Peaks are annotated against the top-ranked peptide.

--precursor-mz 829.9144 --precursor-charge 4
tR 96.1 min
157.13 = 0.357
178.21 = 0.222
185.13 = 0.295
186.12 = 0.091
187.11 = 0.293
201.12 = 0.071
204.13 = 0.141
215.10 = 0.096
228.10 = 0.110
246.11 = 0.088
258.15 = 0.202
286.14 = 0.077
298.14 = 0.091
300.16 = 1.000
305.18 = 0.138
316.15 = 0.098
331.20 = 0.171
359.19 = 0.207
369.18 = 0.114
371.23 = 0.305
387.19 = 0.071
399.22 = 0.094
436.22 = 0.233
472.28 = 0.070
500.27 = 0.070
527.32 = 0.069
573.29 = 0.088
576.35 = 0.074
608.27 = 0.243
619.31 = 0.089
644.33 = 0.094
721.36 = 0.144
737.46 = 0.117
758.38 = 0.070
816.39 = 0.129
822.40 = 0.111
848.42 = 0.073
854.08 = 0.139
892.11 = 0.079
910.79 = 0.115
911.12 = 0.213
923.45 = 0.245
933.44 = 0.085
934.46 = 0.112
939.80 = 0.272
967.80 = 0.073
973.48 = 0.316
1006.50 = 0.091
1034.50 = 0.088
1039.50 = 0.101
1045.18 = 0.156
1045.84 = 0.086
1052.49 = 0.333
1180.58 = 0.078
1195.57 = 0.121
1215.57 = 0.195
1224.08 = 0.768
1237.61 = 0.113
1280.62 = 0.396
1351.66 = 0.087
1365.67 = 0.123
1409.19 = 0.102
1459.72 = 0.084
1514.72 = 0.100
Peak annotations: 204.13 -> y2 +GK | 305.18 -> y3 +T | 436.22 -> y4 +M | 608.27 -> y6 +GD | 721.36 -> y7 +L | 822.40 -> y8 +T | 923.45 -> y9 +T | 1052.49 -> y10 +E | 1180.58 -> y11 +K | 1237.61 -> y12 +G | 619.31 -> y12++ | 1351.66 -> y13 +N | 1514.72 -> y14 +Y | 1195.57 -> y22++ | 1224.08 -> y23++ +G | 816.39 -> y23+++ | 1280.62 -> y24++ +I | 854.08 -> y24+++ | 1365.67 -> y26++ +GL | 910.79 -> y26+++ | 1409.19 -> y27++ +S | 939.80 -> y27+++ | 1459.72 -> y28++ +T | 973.48 -> y28+++ | 1006.50 -> y29+++ +V | 185.13 -> b2 +IA | 300.16 -> b3 +D | 399.22 -> b4 +V | 500.27 -> b5 +T | 644.33 -> b7 +SG | 186.12 -> y2-H2O | 187.11 -> y2-NH3 | 1215.57 -> y23-NH3++ | 157.13 -> a2 | 371.23 -> a4 | 472.28 -> a5 | 201.12 -> VT internal | 215.10 -> DV internal | 228.10 -> TSG-H2O internal | 246.11 -> TSG internal | 258.15 -> KE internal | 286.14 -> ADV internal | 298.14 -> DVT-H2O internal | 316.15 -> DVT internal | 359.19 -> KET internal | 387.19 -> ADVT internal | 911.12 -> y26+++ isotope
Shortlist:
1. IADVTSGLIGGEDGRVYVYNGKETTLGDMTGK, 99%
Formula: C142H230N38O51S
Calculated mass: 3315.6293 Da
Precursor mass error: -0.2 ppm
Bond coverage: 21 of 31
Neutral mass: 3315.628 Da
Residues the ladder does not order: I1-A2, G11-V18, G27-D28, G31-K32

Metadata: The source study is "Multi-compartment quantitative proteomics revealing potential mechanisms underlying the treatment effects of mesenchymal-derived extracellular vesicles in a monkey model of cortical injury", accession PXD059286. Sample from Macaca mulatta. Sample details: material: depleted plasma; health: cortical injury of primary motor cortex; time: 14 days after injury (before second infusion). The enzyme used for digestion was trypsin. The spectra come from Orbitrap Fusion Lumos, and fragmentation was by HCD.